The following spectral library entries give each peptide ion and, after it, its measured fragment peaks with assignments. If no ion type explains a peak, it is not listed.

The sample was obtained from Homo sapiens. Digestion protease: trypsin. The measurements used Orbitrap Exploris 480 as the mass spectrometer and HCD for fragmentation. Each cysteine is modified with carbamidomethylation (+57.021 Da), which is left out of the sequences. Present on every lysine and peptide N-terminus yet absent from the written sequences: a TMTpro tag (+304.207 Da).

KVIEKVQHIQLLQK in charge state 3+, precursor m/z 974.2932
```
110.071 | 28 [imm. H]
305.214 | 37 [tag ion]
451.319 | 100 [y1]
579.377 | 49 [y2]
692.461 | 46 [y3]
737.515 | 28 [b1]
756.010 | 23 [b5²⁺]
805.544 | 71 [y4]
836.583 | 18 [b2]
869.572 | 58 [b7²⁺]
916.575 | 13 [y5-NH3]
933.603 | 55 [y5]
938.101 | 71 [b8²⁺]
949.667 | 13 [b3]
968.623 | 23 [p-NH3³⁺]
994.644 | 31 [b9²⁺]
1046.687 | 28 [y6]
1058.672 | 43 [b10²⁺]
1078.710 | 17 [b4]
1115.214 | 30 [b11²⁺]
1171.756 | 24 [b12²⁺]
1183.747 | 28 [y7]
1235.784 | 19 [b13²⁺]
1311.803 | 11 [y8]
```
Posterior probability: 99%

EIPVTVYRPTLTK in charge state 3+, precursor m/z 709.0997
```
136.075 | 13 [imm. Y]
280.164 | 7 [int. PVT-H2O]
298.175 | 4 [int. PVT]
305.213 | 21 [tag ion]
406.260 | 13 [a1]
434.255 | 100 [b1]
451.318 | 24 [y1]
519.344 | 17 [a2]
547.339 | 83 [b2]
552.365 | 17 [y2]
631.872 | 13 [b8²⁺]
665.449 | 10 [y3]
715.465 | 4 [a4]
716.407 | 4 [int. PVTVYR]
743.459 | 18 [b4]
766.497 | 7 [y4]
789.977 | 46 [y11²⁺]
826.497 | 10 [b5-H2O]
844.506 | 15 [b5]
846.518 | 21 [y12²⁺]
863.548 | 49 [y5]
943.576 | 9 [b6]
1002.623 | 7 [y6-NH3]
1182.713 | 5 [y7]
1382.827 | 7 [y9]
1578.948 | 34 [y11]
```
Posterior probability: 99%

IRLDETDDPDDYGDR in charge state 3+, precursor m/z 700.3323
```
112.087 | 6 [imm. R-NH3]
136.075 | 15 [imm. Y]
158.092 | 11 [y1-NH3]
175.119 | 56 [y1]
213.087 | 5 [int. DP]
273.119 | 4 [y2-NH3]
305.214 | 11 [tag ion]
328.113 | 9 [int. DDP]
330.140 | 5 [y3-NH3]
401.758 | 21 [b4²⁺]
418.299 | 5 [b1]
466.279 | 7 [b5²⁺]
493.203 | 6 [y4-NH3]
510.230 | 64 [y4]
557.372 | 8 [b2-NH3]
574.316 | 16 [b7²⁺]
625.256 | 31 [y5]
631.830 | 59 [b8²⁺]
694.663 | 4 [p-NH3³⁺]
737.871 | 7 [b10²⁺]
740.282 | 5 [y6]
785.483 | 9 [b4-NH3]
795.382 | 23 [b11²⁺]
819.324 | 3 [y7-H2O]
837.335 | 100 [y7]
914.521 | 4 [b5-NH3]
952.360 | 14 [y8]
1262.654 | 4 [b8]
1297.478 | 6 [y11]
```
Posterior probability: 99%

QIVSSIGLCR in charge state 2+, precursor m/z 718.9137
```
112.087 | 12 [imm. R-NH3]
158.092 | 19 [y1-NH3]
175.118 | 81 [y1]
305.214 | 38 [tag ion]
318.122 | 57 [y2-NH3]
335.149 | 11 [y2]
405.277 | 24 [a1]
431.206 | 11 [y3-NH3]
433.272 | 100 [b1]
488.227 | 18 [y4-NH3]
505.254 | 25 [y4]
518.360 | 13 [a2]
546.356 | 60 [b2]
618.337 | 15 [y5]
645.424 | 43 [b3]
705.370 | 22 [y6]
709.909 | 11 [p-H2O²⁺]
710.397 | 16 [p-NH3²⁺]
732.457 | 23 [b4]
775.373 | 9 [y7-NH3]
792.401 | 62 [y7]
801.478 | 25 [b5-H2O]
819.488 | 40 [b5]
891.470 | 69 [y8]
914.560 | 11 [b6-H2O]
932.572 | 15 [b6]
989.593 | 48 [b7]
1004.553 | 86 [y9]
1102.675 | 17 [b8]
```
Posterior probability: 99%

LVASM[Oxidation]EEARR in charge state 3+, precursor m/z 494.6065
```
112.087 | 10 [imm. R-NH3]
158.092 | 8 [y1-NH3]
175.119 | 46 [y1]
201.632 | 13 [y3²⁺]
266.153 | 7 [y4²⁺]
305.214 | 25 [tag ion]
385.230 | 4 [y3-NH3]
402.257 | 6 [y3]
418.298 | 30 [b1]
473.274 | 100 [p-CH4SO³⁺]
489.372 | 11 [a2]
517.366 | 28 [b2]
531.301 | 4 [y4]
588.403 | 16 [b3]
643.316 | 8 [y5-NH3]
645.345 | 4 [b9-H2O²⁺]
675.436 | 8 [b4]
743.378 | 4 [y6-CH4SO]
830.409 | 8 [y7-CH4SO]
901.448 | 7 [y8-CH4SO]
1000.517 | 7 [y9-CH4SO]
```
Posterior probability: 99%

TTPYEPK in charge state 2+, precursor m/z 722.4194
```
136.075 | 6 [imm. Y]
305.214 | 38 [tag ion]
378.267 | 7 [a1]
406.261 | 27 [b1]
451.318 | 20 [y1]
479.313 | 6 [a2]
489.298 | 9 [b2-H2O]
507.308 | 34 [b2]
548.371 | 100 [y2]
659.403 | 10 [y3-H2O]
677.413 | 6 [y3]
713.416 | 5 [p-H2O²⁺]
739.429 | 7 [a4]
767.424 | 15 [b4]
868.472 | 8 [a5]
896.465 | 42 [b5]
937.529 | 45 [y5]
1038.578 | 8 [y6]
```
Posterior probability: 98%